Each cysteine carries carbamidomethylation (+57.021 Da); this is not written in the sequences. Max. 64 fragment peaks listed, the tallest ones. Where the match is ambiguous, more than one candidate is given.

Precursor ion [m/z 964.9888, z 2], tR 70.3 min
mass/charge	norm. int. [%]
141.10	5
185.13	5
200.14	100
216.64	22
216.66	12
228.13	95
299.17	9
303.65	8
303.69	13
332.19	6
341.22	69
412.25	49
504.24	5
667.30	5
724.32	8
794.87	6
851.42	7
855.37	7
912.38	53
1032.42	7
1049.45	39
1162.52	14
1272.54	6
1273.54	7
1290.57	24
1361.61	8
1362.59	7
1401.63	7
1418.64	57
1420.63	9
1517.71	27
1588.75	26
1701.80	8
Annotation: [(332.19, "y3 +NAK"), (504.24, "y5 +GD"), (667.30, "y6 +Y"), (724.32, "y7 +G"), (855.37, "y8 +M"), (912.38, "y9 +G"), (1049.45, "y10 +H"), (1162.52, "y11 +L"), (1290.57, "y13 +GA"), (1361.61, "y14 +A"), (1418.64, "y15 +G"), (1517.71, "y16 +V"), (1588.75, "y17 +A"), (794.87, "y17^2"), (851.42, "y18^2 +I"), (228.13, "b2 +NI"), (341.22, "b3 +I"), (412.25, "b4 +A"), (1032.42, "y10-NH3"), (1273.54, "y13-NH3"), (1401.63, "y15-NH3"), (200.14, "a2"), (185.13, "int(IA)"), (299.17, "int(AVGA)")]
Sequence: NIIAVGAGALHGMGYGDNAK - 0.99
Mods: none
Calculated monoisotopic mass: 1927.9574 Da
Error: +2.9 ppm
Share of listed intensity explained: 88%
From protein: Glycerol-3-phosphate dehydrogenase [NAD(P)+] (gpsA, Q93D83)
Precursor neutral mass: 1927.963 Da
Order taken from the database: N1-I2, G8-A9, G16-D17, N18-K20

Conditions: Species sampled: Streptococcus mutans serotype C. Experimental condition: material: cytoplasmic membrane; medium: Terleckyj defined medium; genotype: wild type. Protein cleavage by trypsin. Tandem mass spectra were obtained on Q Exactive HF.